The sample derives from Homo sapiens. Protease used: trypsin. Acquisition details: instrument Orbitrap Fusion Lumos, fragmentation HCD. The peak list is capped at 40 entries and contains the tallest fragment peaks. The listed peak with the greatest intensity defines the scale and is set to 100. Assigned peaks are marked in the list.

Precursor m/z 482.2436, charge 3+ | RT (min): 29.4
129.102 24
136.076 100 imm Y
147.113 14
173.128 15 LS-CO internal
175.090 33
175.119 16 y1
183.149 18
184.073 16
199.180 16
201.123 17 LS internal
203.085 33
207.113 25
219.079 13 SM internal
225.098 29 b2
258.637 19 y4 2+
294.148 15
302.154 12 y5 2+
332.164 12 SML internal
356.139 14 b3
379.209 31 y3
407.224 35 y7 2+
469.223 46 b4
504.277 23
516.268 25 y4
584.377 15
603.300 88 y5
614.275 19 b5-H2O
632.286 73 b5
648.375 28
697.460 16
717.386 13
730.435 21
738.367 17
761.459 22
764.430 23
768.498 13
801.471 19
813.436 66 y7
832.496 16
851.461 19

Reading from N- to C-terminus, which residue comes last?
Arginine, written R.

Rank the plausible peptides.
{"HSMLYPLSHGFR": "high"}

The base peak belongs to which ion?
m/z 136.076 is imm Y: the immonium ion of tyrosine.